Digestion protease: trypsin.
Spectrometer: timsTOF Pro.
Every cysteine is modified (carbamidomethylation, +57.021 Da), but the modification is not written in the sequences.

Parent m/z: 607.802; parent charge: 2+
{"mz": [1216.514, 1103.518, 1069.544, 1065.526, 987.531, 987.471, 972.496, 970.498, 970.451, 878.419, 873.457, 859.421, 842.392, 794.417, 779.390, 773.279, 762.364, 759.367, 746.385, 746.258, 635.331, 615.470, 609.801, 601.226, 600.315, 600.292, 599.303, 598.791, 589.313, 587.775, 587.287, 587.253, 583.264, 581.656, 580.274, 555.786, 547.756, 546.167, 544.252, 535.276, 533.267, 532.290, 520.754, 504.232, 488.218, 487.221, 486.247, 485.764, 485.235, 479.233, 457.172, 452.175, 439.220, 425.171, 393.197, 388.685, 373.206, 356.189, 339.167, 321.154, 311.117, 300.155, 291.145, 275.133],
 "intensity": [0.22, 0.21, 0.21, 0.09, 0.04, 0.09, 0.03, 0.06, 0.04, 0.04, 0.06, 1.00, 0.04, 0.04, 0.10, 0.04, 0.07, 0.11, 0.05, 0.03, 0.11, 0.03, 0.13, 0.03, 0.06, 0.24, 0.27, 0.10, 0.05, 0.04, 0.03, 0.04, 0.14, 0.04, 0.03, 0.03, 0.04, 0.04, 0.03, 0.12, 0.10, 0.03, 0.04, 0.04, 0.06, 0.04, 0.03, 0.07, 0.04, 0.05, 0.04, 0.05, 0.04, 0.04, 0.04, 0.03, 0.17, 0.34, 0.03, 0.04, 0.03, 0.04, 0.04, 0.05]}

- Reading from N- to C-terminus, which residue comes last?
  The residue is lysine (K).

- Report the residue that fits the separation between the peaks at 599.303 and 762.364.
  With a residue mass of 163.063, tyrosine (Y) matches the gap of 163.061.

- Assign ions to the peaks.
  y3 = 373.206, y5 = 599.303, y5²⁺ = 300.155, y6 = 762.364, y7 = 859.421, y8 = 987.471, b3 = 356.189, b7 = 842.392, y5-H2O²⁺ = 291.145, y8-NH3 = 970.451, y8-H2O²⁺ = 485.235, b3-NH3 = 339.167, p-H2O²⁺ = 598.791

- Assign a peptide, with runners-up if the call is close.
  NLQPYPEPEK
ID confidence: 0.99

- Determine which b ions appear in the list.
  b3 and b7.

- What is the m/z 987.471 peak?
  m/z 987.471 represents y8, namely the last 8 residues (QPYPEPEK), charge 1+.

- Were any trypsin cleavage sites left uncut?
  Zero missed sites.

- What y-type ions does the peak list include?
  y3, y5, y6, y7 and y8.